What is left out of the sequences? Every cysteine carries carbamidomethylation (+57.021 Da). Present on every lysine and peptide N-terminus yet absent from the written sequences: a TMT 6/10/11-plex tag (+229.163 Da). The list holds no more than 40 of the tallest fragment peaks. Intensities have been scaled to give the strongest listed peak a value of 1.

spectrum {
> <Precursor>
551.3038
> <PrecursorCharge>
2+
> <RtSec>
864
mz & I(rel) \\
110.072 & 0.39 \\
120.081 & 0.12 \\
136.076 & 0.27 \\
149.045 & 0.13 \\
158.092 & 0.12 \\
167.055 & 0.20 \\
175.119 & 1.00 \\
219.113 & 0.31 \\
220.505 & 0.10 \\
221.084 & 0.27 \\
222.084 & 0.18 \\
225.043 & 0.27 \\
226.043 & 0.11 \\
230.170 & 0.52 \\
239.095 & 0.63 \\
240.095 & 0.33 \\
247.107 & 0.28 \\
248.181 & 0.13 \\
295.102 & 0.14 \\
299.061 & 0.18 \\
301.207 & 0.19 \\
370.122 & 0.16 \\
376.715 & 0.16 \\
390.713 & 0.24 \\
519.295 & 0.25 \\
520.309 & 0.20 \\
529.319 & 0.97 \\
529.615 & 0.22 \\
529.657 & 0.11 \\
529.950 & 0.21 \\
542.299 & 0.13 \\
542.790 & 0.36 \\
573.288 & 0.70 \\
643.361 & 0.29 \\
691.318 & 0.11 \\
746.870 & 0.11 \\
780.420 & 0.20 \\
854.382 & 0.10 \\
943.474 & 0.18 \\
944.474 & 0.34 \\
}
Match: AIDNHFR, probability 95%
PTMs: only the fixed ones; Elemental formula: C46[13C]4H77N14[15N]O13; Precursor error: +0.1 ppm; Matched intensity: 48%; Cleavages seen: 5 of 6; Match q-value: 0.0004; Neutral mass: 1100.593 Da
Labelled peaks: 175.119 y1, 529.319 b3, 573.288 y4, 230.170 tag ion, 110.072 immonium H, 542.790 prec-NH3++, 643.361 b4, 390.713 b5++, 780.420 b5, 301.207 b1, 542.299 prec-H2O++, 120.081 immonium F, 158.092 y1-NH3

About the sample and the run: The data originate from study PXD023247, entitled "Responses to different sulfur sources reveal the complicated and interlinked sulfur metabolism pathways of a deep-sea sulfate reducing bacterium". Organism(s): Oceanidesulfovibrio marinus. The sample: run type: fraction series; strain: CS1; material: cells. Proteolytic enzyme: trypsin. The instrument in this experiment was Q Exactive Plus; ions were fragmented by HCD.